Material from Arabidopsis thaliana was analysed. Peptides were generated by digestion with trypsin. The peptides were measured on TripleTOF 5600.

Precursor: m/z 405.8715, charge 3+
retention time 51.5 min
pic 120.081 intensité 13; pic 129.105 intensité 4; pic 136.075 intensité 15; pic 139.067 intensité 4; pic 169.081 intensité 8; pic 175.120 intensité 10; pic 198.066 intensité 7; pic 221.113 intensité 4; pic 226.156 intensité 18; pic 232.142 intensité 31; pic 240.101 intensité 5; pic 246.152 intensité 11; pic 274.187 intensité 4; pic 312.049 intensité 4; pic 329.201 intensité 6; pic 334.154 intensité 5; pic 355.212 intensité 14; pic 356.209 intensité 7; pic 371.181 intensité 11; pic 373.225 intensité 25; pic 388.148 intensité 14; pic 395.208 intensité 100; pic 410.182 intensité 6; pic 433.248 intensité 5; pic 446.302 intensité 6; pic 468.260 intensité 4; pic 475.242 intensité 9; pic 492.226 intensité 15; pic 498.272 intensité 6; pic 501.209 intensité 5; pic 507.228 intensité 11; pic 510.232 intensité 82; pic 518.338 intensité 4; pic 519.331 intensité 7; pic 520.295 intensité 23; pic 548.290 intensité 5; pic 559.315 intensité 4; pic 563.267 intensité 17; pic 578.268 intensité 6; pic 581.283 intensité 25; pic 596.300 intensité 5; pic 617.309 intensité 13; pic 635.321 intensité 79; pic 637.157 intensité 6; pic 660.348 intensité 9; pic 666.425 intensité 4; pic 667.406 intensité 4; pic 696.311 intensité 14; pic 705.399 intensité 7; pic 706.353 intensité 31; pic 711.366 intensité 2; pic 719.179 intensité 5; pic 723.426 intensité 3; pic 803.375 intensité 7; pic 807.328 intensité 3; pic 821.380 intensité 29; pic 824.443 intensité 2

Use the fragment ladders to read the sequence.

Converting the precursor at m/z 405.8715 (3+) to neutral mass gives 1214.593 Da.

In the y series, reading runs from the C-terminus and begins at water plus a proton (19.018):
y1 175.120: +156.102 = R
y2 232.142: +57.022 = G
y3 395.208: +163.066 = Y
y4 510.232: +115.024 = D
Subtract the last y ion from the whole peptide (MH+): 705.37 = an unread stretch

b ladder, read from the N-terminal end, beginning with a proton (1.007):
b2 226.156: +225.149 = a gap that could be K + P
b3 373.225: +147.069 = F
b4 520.295: +147.070 = F
b5 635.321: +115.026 = D
b6 706.353: +71.032 = A
b7 821.380: +115.027 = D
From: last b ion; to: whole peptide (MH+ - H2O); difference: 376.21 = an unread stretch

From these steps alone: <225.149>FFDADYGR.

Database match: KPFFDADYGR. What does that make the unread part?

- KP: calculated 225.148, observed 225.149
Peptide mass: 1214.572 Da (calculated).

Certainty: very high, 99%
Assignments: 395.208 (y3); 510.232 (y4); 635.321 (b5); 706.353 (b6); 232.142 (y2); 821.380 (b7); 373.225 (b3); 520.295 (b4); 226.156 (b2); 563.267 (y5-H2O); 492.226 (y4-H2O); 136.075 (imm(Y)); 355.212 (b3-H2O); 120.081 (imm(F)); 617.309 (b5-H2O); 507.228 (int. PFFD); 175.120 (y1); 803.375 (b7-H2O); 578.268 (int. PFFDA)